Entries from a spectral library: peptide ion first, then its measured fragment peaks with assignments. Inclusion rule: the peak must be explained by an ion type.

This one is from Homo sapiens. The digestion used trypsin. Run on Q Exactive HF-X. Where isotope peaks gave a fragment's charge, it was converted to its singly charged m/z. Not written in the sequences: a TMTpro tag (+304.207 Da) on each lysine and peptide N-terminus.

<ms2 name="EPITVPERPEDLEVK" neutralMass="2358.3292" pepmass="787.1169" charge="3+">
<mz>294.18 305.21 312.19 406.26 434.26 451.32 531.31 550.39 616.40 644.40 679.43 727.43 745.44 792.52 826.50 844.51 907.54 1133.64 1289.73 1515.83 1567.83 1614.90 1715.95 1809.96 1926.09 2359.34</mz>
<intensity>5 17 5 20 75 22 4 11 3 6 4 5 12 19 6 12 4 10 6 16 28 4 9 8 53 100</intensity>
<ann>"int PIT-H2O" "whole tag" "int PIT" "a1" "b1" "y1" "b2" "y2" "a3" "b3" "y3" "b4-H2O" "b4" "y4" "b5-H2O" "b5" "y5" "y7" "y8" "y10" "b11" "y11" "y12" "b13" "y14" "precursor"</ann>
</ms2>
Reliability: very high